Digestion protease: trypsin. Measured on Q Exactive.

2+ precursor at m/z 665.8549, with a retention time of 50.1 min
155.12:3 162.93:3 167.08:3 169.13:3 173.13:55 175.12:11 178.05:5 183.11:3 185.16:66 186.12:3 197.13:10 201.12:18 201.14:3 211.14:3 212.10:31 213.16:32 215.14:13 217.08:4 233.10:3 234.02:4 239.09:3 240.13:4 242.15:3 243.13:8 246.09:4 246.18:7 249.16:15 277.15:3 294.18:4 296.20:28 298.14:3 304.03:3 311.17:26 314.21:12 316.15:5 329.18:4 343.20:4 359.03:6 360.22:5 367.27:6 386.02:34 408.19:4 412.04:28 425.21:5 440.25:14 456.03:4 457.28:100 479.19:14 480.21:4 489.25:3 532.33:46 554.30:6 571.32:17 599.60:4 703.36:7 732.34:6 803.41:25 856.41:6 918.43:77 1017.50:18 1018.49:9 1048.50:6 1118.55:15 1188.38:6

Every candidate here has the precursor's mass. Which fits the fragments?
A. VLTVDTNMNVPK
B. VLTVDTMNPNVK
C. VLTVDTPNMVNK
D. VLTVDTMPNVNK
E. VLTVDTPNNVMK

Chosen: B (VLTVDTMNPNVK). b and y ions matched: 7 for A, 10 for B, 7 for C, 8 for D and 6 for E.

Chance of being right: 99%
Matched peaks: 173.13: int. TV-CO | 183.11: int. TV-H2O | 185.16: a2 | 197.13: int. LT-H2O | 201.12: int. TV | 212.10: int. NP | 213.16: b2 | 215.14: int. LT | 217.08: int. DT | 233.10: int. TM | 246.09: int. MN | 246.18: y2 | 296.20: b3-H2O | 298.14: int. TVD-H2O | 311.17: int. PNV | 314.21: b3 | 316.15: int. TVD | 343.20: y3-NH3 | 360.22: y3 | 425.21: int. NPNV | 440.25: y4-NH3 | 457.28: y4 | 554.30: y5-NH3 | 571.32: y5 | 803.41: y7 | 918.43: y8 | 1017.50: y9 | 1118.55: y10